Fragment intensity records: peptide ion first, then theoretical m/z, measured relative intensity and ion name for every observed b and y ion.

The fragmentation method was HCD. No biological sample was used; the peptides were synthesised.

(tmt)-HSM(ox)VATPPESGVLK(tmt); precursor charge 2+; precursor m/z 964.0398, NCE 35
367.2291, Intensität 360 <b1>
376.2757, Intensität 400 <y1>
454.2611, Intensität 170 <b2>
489.3598, Intensität 220 <y2>
528.3185, Intensität 40 <y8(2+)>
588.4282, Intensität 40 <y3>
601.2966, Intensität 80 <b3>
645.4497, Intensität 110 <y4>
700.3650, Intensität 110 <b4>
732.4817, Intensität 170 <y5>
771.4021, Intensität 110 <b5>
861.5243, Intensität 30 <y6>
872.4498, Intensität 270 <b6>
958.5771, Intensität 100 <y7>
1055.6299, Intensität 999 <y8>
1156.6775, Intensität 160 <y9>
1227.7146, Intensität 130 <y10>
1326.7831, Intensität 40 <y11>

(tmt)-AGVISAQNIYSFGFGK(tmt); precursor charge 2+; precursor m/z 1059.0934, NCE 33
301.2073, Intensität 240 <b1>
358.2288, Intensität 280 <b2>
376.2757, Intensität 490 <y1>
433.2972, Intensität 579 <y2>
457.2972, Intensität 999 <b3>
570.3813, Intensität 819 <b4>
580.3656, Intensität 250 <y3>
637.3871, Intensität 709 <y4>
657.4133, Intensität 410 <b5>
728.4504, Intensität 300 <b6>
784.4555, Intensität 400 <y5>
856.5090, Intensität 370 <b7>
871.4875, Intensität 609 <y6>
970.5519, Intensität 509 <b8>
1034.5509, Intensität 749 <y7>
1083.6360, Intensität 460 <b9>
1147.6349, Intensität 230 <y8>
1246.6993, Intensität 250 <b10>
1261.6779, Intensität 260 <y9>
1333.7313, Intensität 160 <b11>
1389.7365, Intensität 210 <y10>
1460.7736, Intensität 180 <y11>
1547.8055, Intensität 350 <y12>
1660.8896, Intensität 140 <y13>

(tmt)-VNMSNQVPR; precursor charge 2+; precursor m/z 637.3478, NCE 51
175.1190, Intensität 519 <y1>
272.1717, Intensität 470 <y2>
329.2386, Intensität 450 <b1>
371.2401, Intensität 60 <y3>
443.2816, Intensität 999 <b2>
499.2987, Intensität 30 <y4>
574.3220, Intensität 400 <b3>
613.3416, Intensität 30 <y5>
661.3541, Intensität 290 <b4>
700.3737, Intensität 40 <y6>
775.3970, Intensität 250 <b5>
831.4141, Intensität 20 <y7>
903.4556, Intensität 30 <b6>
945.4571, Intensität 20 <y8>

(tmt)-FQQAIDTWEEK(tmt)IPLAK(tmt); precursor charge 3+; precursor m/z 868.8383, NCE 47
376.2757, Intensität 679 <y1>
377.2386, Intensität 839 <b1>
447.3128, Intensität 619 <y2>
505.2972, Intensität 749 <b2>
560.3969, Intensität 200 <y3>
633.3558, Intensität 719 <b3>
657.4497, Intensität 999 <y4>
704.3929, Intensität 579 <b4>
770.5338, Intensität 100 <y5>
817.4769, Intensität 190 <b5>
932.5039, Intensität 360 <b6>
1033.5516, Intensität 110 <b7>
1348.6735, Intensität 40 <b9>

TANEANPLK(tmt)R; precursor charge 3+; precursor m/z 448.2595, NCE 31
173.0921, Intensität 80 <b2>
175.1190, Intensität 120 <y1>
371.7605, Intensität 90 <y4(2+)>
428.7820, Intensität 70 <y5(2+)>
464.3005, Intensität 260 <y6(2+)>
528.8218, Intensität 220 <y7(2+)>
584.8298, Intensität 70 <b9(2+)>
585.8433, Intensität 999 <y8(2+)>
621.3618, Intensität 240 <y9(2+)>
742.5137, Intensität 30 <y4>
927.5937, Intensität 20 <y6>

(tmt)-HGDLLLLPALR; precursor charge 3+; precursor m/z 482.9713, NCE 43
175.1190, Intensität 250 <y1>
184.1182, Intensität 50 <b1(2+)>
212.6289, Intensität 30 <b2(2+)>
228.6501, Intensität 80 <y4(2+)>
270.1424, Intensität 360 <b3(2+)>
288.2030, Intensität 40 <y2>
326.6844, Intensität 80 <b4(2+)>
359.2401, Intensität 110 <y3>
367.2291, Intensität 90 <b1>
383.2265, Intensität 10 <b5(2+)>
424.2506, Intensität 40 <b2>
456.2929, Intensität 609 <y4>
539.2775, Intensität 999 <b3>
569.3770, Intensität 170 <y5>
652.3616, Intensität 480 <b4>
682.4610, Intensität 160 <y6>
765.4457, Intensität 240 <b5>
795.5451, Intensität 20 <y7>
878.5297, Intensität 30 <b6>

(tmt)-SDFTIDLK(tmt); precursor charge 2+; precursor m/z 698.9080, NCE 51
317.2022, Intensität 170 <b1>
359.2390, Intensität 10 <y4(2+)>
376.2757, Intensität 150 <y1>
432.2292, Intensität 999 <b2>
489.3598, Intensität 110 <y2>
579.2976, Intensität 200 <b3>
604.3867, Intensität 30 <y3>
680.3453, Intensität 100 <b4>
717.4708, Intensität 10 <y4>
793.4293, Intensität 10 <b5>
908.4563, Intensität 40 <b6>

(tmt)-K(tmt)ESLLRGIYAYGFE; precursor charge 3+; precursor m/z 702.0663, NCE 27
148.0604, Intensität 509 <y1>
295.1288, Intensität 460 <y2>
352.1503, Intensität 110 <y3>
358.7390, Intensität 110 <b2(2+)>
458.7970, Intensität 30 <b4(2+)>
515.2136, Intensität 110 <y4>
593.3896, Intensität 50 <b6(2+)>
678.4424, Intensität 120 <b8(2+)>
716.4707, Intensität 30 <b2>
759.9741, Intensität 170 <b9(2+)>
795.4926, Intensität 470 <b10(2+)>
877.0243, Intensität 500 <b11(2+)>
905.5350, Intensität 999 <b12(2+)>
979.0692, Intensität 230 <b13(2+)>

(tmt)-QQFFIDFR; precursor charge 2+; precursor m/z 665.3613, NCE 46
175.1190, Intensität 490 <y1>
322.1874, Intensität 999 <y2>
358.2288, Intensität 320 <b1>
437.2143, Intensität 20 <y3>
486.2874, Intensität 410 <b2>
633.3558, Intensität 210 <b3>
697.3668, Intensität 10 <y5>
780.4242, Intensität 60 <b4>
844.4352, Intensität 10 <y6>
1008.5352, Intensität 20 <b6>